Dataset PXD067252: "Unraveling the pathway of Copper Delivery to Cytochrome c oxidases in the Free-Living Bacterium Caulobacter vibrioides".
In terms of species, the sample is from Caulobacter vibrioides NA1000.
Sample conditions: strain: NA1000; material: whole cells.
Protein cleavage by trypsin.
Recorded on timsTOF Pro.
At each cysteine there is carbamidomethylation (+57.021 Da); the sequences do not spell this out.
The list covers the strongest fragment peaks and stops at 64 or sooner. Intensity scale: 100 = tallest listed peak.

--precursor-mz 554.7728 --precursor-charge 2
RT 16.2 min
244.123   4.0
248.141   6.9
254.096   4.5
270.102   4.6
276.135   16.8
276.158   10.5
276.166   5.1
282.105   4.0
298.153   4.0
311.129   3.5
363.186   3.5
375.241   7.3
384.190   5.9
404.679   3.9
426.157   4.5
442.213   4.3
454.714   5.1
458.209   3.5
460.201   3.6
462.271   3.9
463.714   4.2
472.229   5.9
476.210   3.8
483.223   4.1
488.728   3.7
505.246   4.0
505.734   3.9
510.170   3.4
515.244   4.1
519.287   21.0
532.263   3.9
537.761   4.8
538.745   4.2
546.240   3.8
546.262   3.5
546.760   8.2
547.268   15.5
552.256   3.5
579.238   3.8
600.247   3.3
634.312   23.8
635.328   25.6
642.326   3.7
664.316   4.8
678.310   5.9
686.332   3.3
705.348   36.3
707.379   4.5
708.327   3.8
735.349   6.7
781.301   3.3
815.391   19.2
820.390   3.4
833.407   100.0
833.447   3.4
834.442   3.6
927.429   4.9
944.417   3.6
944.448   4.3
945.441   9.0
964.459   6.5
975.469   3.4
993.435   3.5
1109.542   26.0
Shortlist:
1) FQQADGSVTR - 0.99
Formula: C46H73N15O17
Monoisotopic mass: 1107.5309 Da
Precursor error: +0.1 ppm
Intensity explained: 48%
Backbone bonds with an ion: 7 of 9
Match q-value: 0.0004
Protein match: Sensory/regulatory protein RpfC (CCNA_02945, A0A0H3CBU6)
Residues: 452-461
Species: Caulobacter vibrioides
Measured neutral mass: 1107.531 Da
Stretches of unproven order: F1-Q2, T9-R10
What each peak is: 248.141 [a(2)], 276.135 [b(2)], 276.166 [y(2)], 375.241 [y(3)], 458.209 [b(4)-NH3], 462.271 [y(4)], 472.229 [y(9)-H2O²⁺], 519.287 [y(5)], 546.262 [p-NH3²⁺], 634.312 [y(6)], 705.348 [y(7)], 815.391 [y(8)-H2O], 833.407 [y(8)], 944.448 [y(9)-NH3]